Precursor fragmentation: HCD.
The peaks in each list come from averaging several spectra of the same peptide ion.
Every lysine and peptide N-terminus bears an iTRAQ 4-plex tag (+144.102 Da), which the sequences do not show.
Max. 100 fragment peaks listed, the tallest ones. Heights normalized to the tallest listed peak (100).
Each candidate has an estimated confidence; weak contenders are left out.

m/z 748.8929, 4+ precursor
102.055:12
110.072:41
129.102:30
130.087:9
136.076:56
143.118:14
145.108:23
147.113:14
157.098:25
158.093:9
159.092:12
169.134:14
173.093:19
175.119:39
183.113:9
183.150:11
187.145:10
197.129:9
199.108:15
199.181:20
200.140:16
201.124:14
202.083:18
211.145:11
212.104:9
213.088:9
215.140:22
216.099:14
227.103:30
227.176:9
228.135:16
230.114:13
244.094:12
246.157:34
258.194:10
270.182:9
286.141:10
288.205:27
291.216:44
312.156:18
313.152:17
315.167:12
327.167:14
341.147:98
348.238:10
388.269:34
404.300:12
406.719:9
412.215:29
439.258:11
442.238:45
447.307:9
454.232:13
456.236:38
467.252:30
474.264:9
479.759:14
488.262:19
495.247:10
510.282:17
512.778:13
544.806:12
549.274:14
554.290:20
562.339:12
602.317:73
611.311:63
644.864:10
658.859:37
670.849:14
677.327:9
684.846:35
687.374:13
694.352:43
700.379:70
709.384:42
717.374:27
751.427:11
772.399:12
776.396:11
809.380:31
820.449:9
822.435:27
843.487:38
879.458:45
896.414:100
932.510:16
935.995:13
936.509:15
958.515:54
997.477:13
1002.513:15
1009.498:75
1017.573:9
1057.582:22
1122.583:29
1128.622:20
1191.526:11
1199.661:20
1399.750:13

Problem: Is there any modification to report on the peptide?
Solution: The answer is no.

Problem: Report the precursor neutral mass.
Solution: Evaluating 4 × (m/z − 1.00728) gives 2991.542 Da.

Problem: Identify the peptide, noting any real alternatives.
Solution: LHDAGLSHLDLTPENILISDNYELR
Estimated confidence: 99%
Close rivals: none close

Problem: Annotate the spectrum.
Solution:
* 175.119 = y1
* 288.205 = y2
* 694.352 = y5
* 809.380 = y6
* 896.414 = y7
* 1009.498 = y8
* 1122.583 = y9
* 258.194 = b1
* 510.282 = b3
* 751.427 = b6
* 488.262 = b8(2+)
* 544.806 = b9(2+)
* 602.317 = b10(2+)
* 658.859 = b11(2+)
* 709.384 = b12(2+)
* 822.435 = b14(2+)
* 879.458 = b15(2+)
* 935.995 = b16(2+)
* 158.093 = y1-NH3
* 677.327 = y5-NH3
* 820.449 = b7-H2O
* 1399.750 = b12-H2O
* 700.379 = b12-H2O(2+)
* 244.094 = DAG internal
* 341.147 = PEN internal
* 454.232 = PENI internal
* 102.055 = imm. E
* 110.072 = imm. H
* 136.076 = imm. Y
* 145.108 = cleaved tag
* 936.509 = b16(2+) 13C

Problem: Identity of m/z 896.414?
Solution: Assignment for m/z 896.414: y7, i.e. the last 7 residues (SDNYELR), charge 1+.

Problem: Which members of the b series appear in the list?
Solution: b1, b3, b6, b8, b9, b10, b11, b12, b14, b15 and b16.